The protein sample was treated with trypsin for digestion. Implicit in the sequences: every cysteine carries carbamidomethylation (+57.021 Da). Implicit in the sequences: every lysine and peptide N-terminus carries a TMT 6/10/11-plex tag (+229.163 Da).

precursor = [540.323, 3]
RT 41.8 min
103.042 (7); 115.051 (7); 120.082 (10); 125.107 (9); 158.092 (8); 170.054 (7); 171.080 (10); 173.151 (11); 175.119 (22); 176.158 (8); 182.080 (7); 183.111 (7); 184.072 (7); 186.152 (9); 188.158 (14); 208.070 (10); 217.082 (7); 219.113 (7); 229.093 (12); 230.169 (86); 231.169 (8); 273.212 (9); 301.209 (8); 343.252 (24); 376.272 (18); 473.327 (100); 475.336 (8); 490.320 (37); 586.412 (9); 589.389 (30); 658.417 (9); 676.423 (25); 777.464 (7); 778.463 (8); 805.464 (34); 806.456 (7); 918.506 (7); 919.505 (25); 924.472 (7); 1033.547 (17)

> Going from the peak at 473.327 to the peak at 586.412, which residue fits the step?
The two peaks differ by 113.085; this matches leucine or isoleucine (L/I), residue mass 113.084.

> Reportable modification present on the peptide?
No, none to report.

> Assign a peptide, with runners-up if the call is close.
IFVSENNLPK, probability 99%

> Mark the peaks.
473.327: y2; 230.169: whole tag; 490.320: b2; 805.464: b5; 589.389: b3; 676.423: b4; 919.505: b6; 343.252: b1; 376.272: y1; 1033.547: b7; 229.093: int(NN); 120.082: Imm-F; 658.417: b4-H2O; 586.412: y3; 217.082: int(SE); 777.464: a5

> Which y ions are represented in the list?
y1, y2 and y3.

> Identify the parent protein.
Puromycin-sensitive aminopeptidase isoform X1 isoform A (HaLaN_10646, A0A699YZB0, Haematococcus lacustris), residues 62 to 71.

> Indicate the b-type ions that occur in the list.
b1, b2, b3, b4, b5, b6 and b7.